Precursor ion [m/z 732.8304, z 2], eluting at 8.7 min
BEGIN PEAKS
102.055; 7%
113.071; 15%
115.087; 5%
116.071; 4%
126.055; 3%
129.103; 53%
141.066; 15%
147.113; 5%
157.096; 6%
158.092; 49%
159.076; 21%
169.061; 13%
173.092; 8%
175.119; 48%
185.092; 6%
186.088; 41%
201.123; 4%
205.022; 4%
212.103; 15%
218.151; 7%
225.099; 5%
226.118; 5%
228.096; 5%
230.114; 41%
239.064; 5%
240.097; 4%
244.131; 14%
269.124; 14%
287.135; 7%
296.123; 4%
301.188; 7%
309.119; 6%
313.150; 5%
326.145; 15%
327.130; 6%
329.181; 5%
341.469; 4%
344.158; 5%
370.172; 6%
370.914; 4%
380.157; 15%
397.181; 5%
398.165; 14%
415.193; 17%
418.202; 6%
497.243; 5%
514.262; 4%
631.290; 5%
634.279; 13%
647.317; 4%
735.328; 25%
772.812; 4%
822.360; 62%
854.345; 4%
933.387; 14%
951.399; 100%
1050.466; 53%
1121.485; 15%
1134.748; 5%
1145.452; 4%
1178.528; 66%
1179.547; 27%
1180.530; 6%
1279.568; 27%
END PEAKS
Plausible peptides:
#1 NATGAVESTSQ[+0.9840]AGDR: very strong, 99%
PTMs: deamidation on Q11
Calculated mass: 1463.6488 Da
Precursor mass error: -1.8 ppm
Matched intensity: 72%
Backbone bonds with an ion: 10 of 14
Source protein: Protein kinase C and casein kinase substrate in neurons protein 1 (PACSIN1, Q9BY11)
Residues: 330-344
Protein's organism: Homo sapiens
Neutral mass: 1463.646 Da
Ions assigned:
ion	m/z
y1	175.12
y4	418.20
y6	634.28
y7	735.33
y8	822.36
y9	951.40
y10	1050.47
y12	1178.53
y13	1279.57
b2	186.09
b3	287.14
b4	344.16
b5	415.19
b6	514.26
y9-18	933.39
y13-18(2+)	631.29
b2-17	169.06
b3-18	269.12
b4-18	326.15
b4-17	327.13
b5-18	397.18
b5-17	398.17
a2	158.09
int TG-18	141.07
int TG	159.08
int AT	173.09
int ATG-18	212.10
int ATG	230.11
int TGAV	329.18
imm E	102.06

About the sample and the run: The material is from Homo sapiens. Sample conditions: run type: fraction series; material: post-mortem brain tissue; clinical group: dementia; fraction: ERLIC fraction 11. Fragmentation technique: HCD.